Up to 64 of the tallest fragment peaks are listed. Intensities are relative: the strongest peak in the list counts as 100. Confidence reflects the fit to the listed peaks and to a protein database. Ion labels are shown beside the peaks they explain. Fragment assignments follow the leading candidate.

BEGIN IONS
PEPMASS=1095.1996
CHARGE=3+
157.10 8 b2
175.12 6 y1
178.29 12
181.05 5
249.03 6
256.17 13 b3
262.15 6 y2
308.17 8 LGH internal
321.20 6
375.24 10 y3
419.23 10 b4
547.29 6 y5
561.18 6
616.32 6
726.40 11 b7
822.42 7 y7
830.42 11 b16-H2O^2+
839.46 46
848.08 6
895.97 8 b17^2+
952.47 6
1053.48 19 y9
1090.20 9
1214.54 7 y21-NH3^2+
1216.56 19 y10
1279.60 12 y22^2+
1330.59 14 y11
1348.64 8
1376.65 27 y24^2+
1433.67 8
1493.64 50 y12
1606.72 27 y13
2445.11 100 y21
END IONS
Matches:
  GVVYLGHLPSTLSESHIYNYC(+57.02)AQFGDISR (confidence 99%)
Modifications: carbamidomethylation on C21
Molecular formula: C147H219N39O45S
Theoretical neutral mass: 3282.5768 Da
Explained intensity: 75%
Bond coverage: 16 of 28
Protein match: MKI67 FHA domain-interacting nucleolar phosphoprotein (Nifk, Q91VE6)
Residues the ladder does not order: G1-V2, G6-H7, P9-H16, C21-A22, Q23-F24, G25-D26

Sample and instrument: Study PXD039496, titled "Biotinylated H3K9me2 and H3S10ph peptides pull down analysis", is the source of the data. The sample was taken from Mus musculus. The protease used was trypsin. Measured on Orbitrap Fusion Lumos. Note that fragments of known charge are reported as if singly charged.